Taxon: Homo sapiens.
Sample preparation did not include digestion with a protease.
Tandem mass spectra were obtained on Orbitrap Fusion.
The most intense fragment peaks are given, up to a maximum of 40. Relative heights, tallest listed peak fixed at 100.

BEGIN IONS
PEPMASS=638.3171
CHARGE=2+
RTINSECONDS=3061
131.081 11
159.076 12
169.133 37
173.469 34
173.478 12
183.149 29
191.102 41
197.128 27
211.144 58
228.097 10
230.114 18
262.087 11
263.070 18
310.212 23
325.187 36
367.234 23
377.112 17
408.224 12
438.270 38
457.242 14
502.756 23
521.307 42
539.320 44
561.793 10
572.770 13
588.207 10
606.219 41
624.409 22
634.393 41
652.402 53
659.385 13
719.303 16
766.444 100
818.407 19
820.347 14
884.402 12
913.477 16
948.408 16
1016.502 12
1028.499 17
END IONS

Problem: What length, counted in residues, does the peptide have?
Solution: 13 residues.

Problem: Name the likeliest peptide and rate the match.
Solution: LPVGATINM(+15.99)DGTA
Probability: 98%

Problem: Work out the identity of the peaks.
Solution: 131.08 (int. GT-CO); 159.08 (int. GT); 169.13 (int. PV-CO); 183.15 (a2); 191.10 (y2); 197.13 (int. PV); 211.14 (b2); 230.11 (y3-H2O); 262.09 (int. NM(+15.99)); 263.07 (int. M(+15.99)D); 310.21 (b3); 325.19 (int. PVGA); 367.23 (b4); 377.11 (int. NM(+15.99)D); 438.27 (b5); 521.31 (b6-H2O); 539.32 (b6); 606.22 (y6-H2O); 624.41 (a7); 634.39 (b7-H2O); 652.40 (b7); 719.30 (y7-H2O); 766.44 (b8); 820.35 (y8-H2O); 913.48 (b9); 948.41 (y10-H2O); 1028.50 (b10)

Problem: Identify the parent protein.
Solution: Excitatory amino acid transporter 3 (SLC1A1, P43005), residues 359 to 371; number of other genes with the same peptide: 3.